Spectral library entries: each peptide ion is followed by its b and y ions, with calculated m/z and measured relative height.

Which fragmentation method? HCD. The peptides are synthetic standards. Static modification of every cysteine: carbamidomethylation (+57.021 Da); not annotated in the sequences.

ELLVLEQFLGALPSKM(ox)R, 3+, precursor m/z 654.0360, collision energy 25
243.1339;20 "b2"|317.6707;1 "y5^2"|356.2180;14 "b3"|409.7313;1 "y7^2"|438.2420;1 "y8^2"
455.2864;6 "b4"|494.7841;1 "y9^2"|632.3475;12 "y11^2"|634.3341;5 "y5"|696.8688;41 "y12^2"
747.4182;2 "y6"|753.4109;100 "y13^2"|802.9451;45 "y14^2"|818.4553;1 "y7"|859.4871;32 "y15^2"
875.4767;4 "y8"|988.5608;1 "y9"|1135.6293;1 "y10"

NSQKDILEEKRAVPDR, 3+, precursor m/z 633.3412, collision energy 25
175.1190;51 "y1"|202.0822;11 "b2"|330.1408;14 "b3"|357.2063;3 "y6^2"|387.1987;4 "y3"
421.2538;55 "y7^2"|458.2358;2 "b4"|485.7751;16 "y8^2"|486.2671;9 "y4"|550.2964;12 "y9^2"
557.3042;3 "y5"|573.2627;9 "b5"|593.3091;4 "b10^2"|606.8384;34 "y10^2"|663.3804;45 "y11^2"
671.3597;3 "b11^2"|686.3468;4 "b6"|720.8939;100 "y12^2"|756.4125;4 "b13^2"|784.9414;78 "y13^2"
799.4308;2 "b7"|848.9706;25 "y14^2"|862.4523;48 "b15^2"|928.4734;2 "b8"|1057.5160;9 "b9"

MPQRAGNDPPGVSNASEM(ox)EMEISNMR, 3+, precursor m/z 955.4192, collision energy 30
175.1190;7 "y1"|420.2024;7 "y3"|484.2244;2 "b9^2"|507.2344;23 "y4"|561.2615;8 "b11^2"
610.7957;6 "b12^2"|620.3185;16 "y5"|654.3117;2 "b13^2"|746.8517;11 "b15^2"|749.3610;17 "y6"
755.3617;4 "b7"|854.8890;3 "b17^2"|870.3887;100 "b8"|880.4016;20 "y7"|928.4067;3 "b18^2"
949.4081;3 "y17^2"|967.4414;9 "b9"|997.9344;29 "y18^2"|1009.4442;15 "y8"|1121.5156;4 "b11"
1156.4795;9 "y9"|1220.5841;11 "b12"|1285.5221;7 "y10"|1372.5542;13 "y11"|1443.5913;3 "y12"

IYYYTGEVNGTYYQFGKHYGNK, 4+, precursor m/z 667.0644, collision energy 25
147.1128;13 "y1"|261.1557;9 "y2"|277.1547;47 "b2"|440.2180;24 "b3"|559.5987;10 "y14^3"
618.2994;12 "y5"|621.3067;24 "y10^2"|688.3254;13 "y18^3"|702.8384;23 "y11^2"|753.3622;17 "y12^2"
781.8730;62 "y13^2"|797.0343;24 "y20^3"|803.4158;17 "y7"|838.8944;100 "y14^2"|840.3816;14 "b21^3"
888.4286;25 "y15^2"|890.3931;26 "b7"|981.4607;34 "y17^2"|1031.9845;38 "y18^2"